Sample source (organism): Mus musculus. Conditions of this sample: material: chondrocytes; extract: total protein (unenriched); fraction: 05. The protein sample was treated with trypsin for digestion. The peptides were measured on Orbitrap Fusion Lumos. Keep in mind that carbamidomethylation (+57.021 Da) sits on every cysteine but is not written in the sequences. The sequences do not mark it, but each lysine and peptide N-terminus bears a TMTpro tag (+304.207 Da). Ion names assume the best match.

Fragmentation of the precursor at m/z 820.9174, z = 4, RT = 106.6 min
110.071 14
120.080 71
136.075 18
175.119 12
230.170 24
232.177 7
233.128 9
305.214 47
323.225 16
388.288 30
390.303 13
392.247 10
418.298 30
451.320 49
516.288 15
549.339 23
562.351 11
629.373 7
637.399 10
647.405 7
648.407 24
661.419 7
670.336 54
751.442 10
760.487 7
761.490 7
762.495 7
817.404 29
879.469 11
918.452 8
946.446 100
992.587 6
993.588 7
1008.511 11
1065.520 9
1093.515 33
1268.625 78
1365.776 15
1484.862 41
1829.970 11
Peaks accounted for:
- 175.119: y1
- 516.288: y5
- 629.373: y6
- 879.469: y8
- 1008.511: y9
- 1268.625: y11
- 1829.970: y13
- 392.247: b1
- 670.336: b3
- 817.404: b4
- 946.446: b5
- 1093.515: b6
- 918.452: a5
- 1065.520: a6
- 562.351: int. EK
- 661.419: int. VEK
- 120.080: Imm-F
- 136.075: Imm-Y
- 305.214: intact tag
Assignment: SYDFEFMQVEKPYESYIGANVR
Chance of being right: 0.99
PTMs: only the fixed ones | Molecular formula: C138[13C]14H224N30[15N]4O44S | Theoretical neutral mass: 3279.6407 Da | Precursor error: -0.1 ppm | Matched intensity: 60% | Taxon: Mus musculus | Residues whose order the peaks leave open: Y2-D3, M7-V9, E10-K11, P12-Y13, S15-Y16, G18-V21